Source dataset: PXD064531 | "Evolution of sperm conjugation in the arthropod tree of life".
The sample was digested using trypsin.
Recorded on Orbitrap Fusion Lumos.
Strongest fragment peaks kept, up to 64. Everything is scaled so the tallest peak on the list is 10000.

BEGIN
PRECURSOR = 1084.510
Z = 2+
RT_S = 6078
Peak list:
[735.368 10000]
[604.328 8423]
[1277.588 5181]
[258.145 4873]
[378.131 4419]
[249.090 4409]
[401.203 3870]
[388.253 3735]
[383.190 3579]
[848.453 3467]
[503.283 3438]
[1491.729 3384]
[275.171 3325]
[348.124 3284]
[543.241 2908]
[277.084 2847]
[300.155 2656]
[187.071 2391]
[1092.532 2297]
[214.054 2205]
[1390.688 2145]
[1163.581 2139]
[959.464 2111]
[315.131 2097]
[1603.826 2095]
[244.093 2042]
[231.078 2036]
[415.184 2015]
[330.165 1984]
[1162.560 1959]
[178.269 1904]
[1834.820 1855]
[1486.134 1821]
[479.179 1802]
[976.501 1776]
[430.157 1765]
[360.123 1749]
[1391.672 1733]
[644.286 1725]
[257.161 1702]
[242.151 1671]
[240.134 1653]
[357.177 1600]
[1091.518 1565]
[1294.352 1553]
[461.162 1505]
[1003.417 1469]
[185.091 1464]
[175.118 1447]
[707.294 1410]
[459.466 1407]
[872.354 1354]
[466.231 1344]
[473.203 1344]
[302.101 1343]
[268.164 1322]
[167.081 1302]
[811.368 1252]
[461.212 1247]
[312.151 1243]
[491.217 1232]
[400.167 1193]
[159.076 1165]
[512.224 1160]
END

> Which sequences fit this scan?
DAITM(ox)ETLDADQIMTDIQK [secure, 98%]

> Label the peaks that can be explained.
275.17 y2
388.25 y3
503.28 y4
604.33 y5
735.37 y6
848.45 y7
976.50 y8
1162.56 y10
1277.59 y11
1390.69 y12
1491.73 y13
187.07 b2
300.16 b3
401.20 b4
257.16 y2-H2O
258.15 y2-NH3
383.19 b4-H2O
159.08 a2
231.08 TM(ox)-H2O internal
242.15 QI internal
244.09 DQ internal
249.09 TM(ox) internal
277.08 M(ox)E internal
315.13 ADQ internal
330.17 TLD internal
348.12 MTD internal
357.18 DQI internal
360.12 TM(ox)E-H2O internal
378.13 TM(ox)E internal
415.18 LDAD internal
430.16 DADQ internal
479.18 TM(ox)ET internal
491.22 ITM(ox)E internal

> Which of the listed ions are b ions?
b2, b3 and b4.

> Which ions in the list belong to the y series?
y2, y3, y4, y5, y6, y7, y8, y10, y11, y12 and y13.

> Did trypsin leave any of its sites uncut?
Zero missed sites.

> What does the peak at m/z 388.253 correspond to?
The ion observed at m/z 388.253 is y3. It represents the last 3 residues (IQK), charge 1+.